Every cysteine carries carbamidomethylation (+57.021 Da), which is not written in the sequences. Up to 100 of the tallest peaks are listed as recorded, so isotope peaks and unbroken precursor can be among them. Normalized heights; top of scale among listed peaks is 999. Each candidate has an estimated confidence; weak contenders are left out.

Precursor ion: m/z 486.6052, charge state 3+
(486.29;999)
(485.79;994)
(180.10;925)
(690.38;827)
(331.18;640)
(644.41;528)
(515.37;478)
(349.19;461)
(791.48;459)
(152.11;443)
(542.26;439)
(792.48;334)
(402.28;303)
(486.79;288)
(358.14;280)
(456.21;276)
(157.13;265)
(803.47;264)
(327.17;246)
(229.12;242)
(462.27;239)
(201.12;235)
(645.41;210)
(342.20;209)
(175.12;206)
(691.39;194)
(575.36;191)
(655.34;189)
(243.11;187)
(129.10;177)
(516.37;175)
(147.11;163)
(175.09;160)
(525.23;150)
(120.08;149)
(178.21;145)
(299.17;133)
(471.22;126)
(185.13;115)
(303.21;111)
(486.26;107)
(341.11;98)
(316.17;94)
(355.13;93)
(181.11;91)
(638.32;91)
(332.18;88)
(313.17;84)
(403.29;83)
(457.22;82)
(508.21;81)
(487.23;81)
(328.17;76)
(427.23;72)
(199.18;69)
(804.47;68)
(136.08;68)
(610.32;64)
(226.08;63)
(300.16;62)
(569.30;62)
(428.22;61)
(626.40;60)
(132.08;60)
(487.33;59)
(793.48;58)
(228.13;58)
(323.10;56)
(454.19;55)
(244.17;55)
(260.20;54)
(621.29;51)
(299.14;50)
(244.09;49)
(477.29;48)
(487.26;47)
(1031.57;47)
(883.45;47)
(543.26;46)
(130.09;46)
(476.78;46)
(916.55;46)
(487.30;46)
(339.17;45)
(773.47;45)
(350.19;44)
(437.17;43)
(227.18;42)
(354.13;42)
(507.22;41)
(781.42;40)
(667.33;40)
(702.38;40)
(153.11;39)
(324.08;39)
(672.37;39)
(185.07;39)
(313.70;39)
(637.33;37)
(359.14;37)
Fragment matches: y1-H2O at 129.10 | y1-NH3 at 130.09 | y1 at 147.11 | a2 at 157.13 | b2 at 185.13 | b3 at 299.17 | y2-H2O at 331.18 | y2-H2O iso1 at 332.18 | internal DLI at 342.20 | y2 at 349.19 | y2 iso1 at 350.19 | internal NQD at 358.14 | internal NQD iso1 at 359.14 | b4 at 427.23 | y3 at 462.27 | internal LNQD at 471.22 | b5-NH3 at 525.23 | b5 at 542.26 | b5 iso1 at 543.26 | y4 at 575.36 | b6-NH3 at 638.32 | b6 at 655.34 | y5-H2O at 672.37 | y5 at 690.38 | y5 iso1 at 691.39 | y6 at 803.47 | y6 iso1 at 804.47 | b8 at 883.45 | y7 at 916.55 | y8 at 1031.57
Top candidate: ALNQDLIDLIW(+15.99)K
ID confidence: confident
Also possible: -
Mods: oxidation on W11
Monoisotopic mass: 1456.7926 Da
Mass error: +0.8 ppm
Matched intensity: 34%
Residues whose order the peaks leave open: A1-L2

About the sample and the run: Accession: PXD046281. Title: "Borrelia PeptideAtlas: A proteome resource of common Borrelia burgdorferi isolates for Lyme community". The sample material stems from Borreliella burgdorferi. The sample: run type: fraction series; strain: B31-5A4; extract: total proteome, high pH reversed-phase fractionation; fraction: fraction 9.